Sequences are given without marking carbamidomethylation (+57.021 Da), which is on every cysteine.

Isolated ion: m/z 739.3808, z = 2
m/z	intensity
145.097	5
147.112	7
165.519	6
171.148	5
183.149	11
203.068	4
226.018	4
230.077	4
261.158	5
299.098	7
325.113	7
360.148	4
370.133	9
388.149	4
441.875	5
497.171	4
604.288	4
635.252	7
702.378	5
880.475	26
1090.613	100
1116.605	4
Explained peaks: y_1 (147.112), y_7 (880.475), y_9 (1090.613), b_2 (203.068), b_5 (388.149), b_4-18 (299.098), b_5-18 (370.133), a_5 (360.148), DGG internal (230.077), PITQYV internal (702.378)
Proposed sequence: SDGGAPITQYVIEK
Conf.: 90%
Theoretical neutral mass: 1476.7460 Da; Mass error: +0.7 ppm; Explained intensity: 72%; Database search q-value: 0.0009; Source protein: Twitchin (unc-22, Q23551); Residues: 2311-2324

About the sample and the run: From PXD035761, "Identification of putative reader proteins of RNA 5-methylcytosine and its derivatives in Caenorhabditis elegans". The sample was sourced from Caenorhabditis elegans. Conditions of this sample: material: whole worm lysate, RNA bait pulldown; time: gravid adult; medium: NGM plates with E. coli HB101. Peptides were generated by digestion with trypsin. The mass spectrometer was Q Exactive. Fragments with a clear isotope pattern were recalculated as singly charged ions.